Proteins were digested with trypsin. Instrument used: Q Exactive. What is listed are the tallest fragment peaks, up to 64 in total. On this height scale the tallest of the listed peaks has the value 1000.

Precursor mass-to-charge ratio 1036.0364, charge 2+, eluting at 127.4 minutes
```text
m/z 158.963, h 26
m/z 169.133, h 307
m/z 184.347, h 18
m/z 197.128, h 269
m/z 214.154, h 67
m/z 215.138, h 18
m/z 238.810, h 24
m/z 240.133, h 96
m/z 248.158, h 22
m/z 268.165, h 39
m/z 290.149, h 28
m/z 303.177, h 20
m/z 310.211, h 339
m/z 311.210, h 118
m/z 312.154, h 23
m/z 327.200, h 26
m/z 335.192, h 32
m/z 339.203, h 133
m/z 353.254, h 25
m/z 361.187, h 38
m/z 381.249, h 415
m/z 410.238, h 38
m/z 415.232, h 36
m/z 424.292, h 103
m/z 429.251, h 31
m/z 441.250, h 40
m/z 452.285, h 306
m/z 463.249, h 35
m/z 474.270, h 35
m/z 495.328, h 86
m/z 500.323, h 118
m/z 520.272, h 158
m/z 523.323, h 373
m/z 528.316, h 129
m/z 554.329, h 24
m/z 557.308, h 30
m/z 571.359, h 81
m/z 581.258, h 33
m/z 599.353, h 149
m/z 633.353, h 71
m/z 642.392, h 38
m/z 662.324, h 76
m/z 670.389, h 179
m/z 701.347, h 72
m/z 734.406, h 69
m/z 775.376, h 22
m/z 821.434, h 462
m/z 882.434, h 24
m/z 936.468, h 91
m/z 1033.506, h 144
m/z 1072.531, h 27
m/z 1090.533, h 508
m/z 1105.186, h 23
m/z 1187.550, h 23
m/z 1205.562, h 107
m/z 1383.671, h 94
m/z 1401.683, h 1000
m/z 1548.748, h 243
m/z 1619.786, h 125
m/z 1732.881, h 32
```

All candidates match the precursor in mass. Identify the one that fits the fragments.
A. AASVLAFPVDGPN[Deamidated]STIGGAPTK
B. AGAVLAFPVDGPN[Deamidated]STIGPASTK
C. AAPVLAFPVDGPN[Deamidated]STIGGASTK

Best fit: C

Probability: 99%
Ions assigned:
- 248.158: y2
- 335.192: y3
- 463.249: y5
- 520.272: y6
- 633.353: y7
- 734.406: y8
- 821.434: y9
- 936.468: y10
- 1033.506: y11
- 1090.533: y12
- 1205.562: y13
- 1401.683: y15
- 701.347: y15^2+
- 1548.748: y16
- 1619.786: y17
- 1732.881: y18
- 240.133: b3
- 339.203: b4
- 452.285: b5
- 523.323: b6
- 670.389: b7
- 1072.531: y12-H2O
- 1187.550: y13-H2O
- 1383.671: y15-H2O
- 424.292: a5
- 495.328: a6
- 642.392: a7
- 169.133: int(PV-CO)
- 197.128: int(PV)
- 215.138: int(TI)
- 268.165: int(APV)
- 310.211: int(PVL)
- 312.154: int(PVD)
- 381.249: int(APVL)
- 415.232: int(AFPV)
- 429.251: int(LAFP)
- 528.316: int(PVLAF)
- 581.258: int(PVDGPN[Deamidated])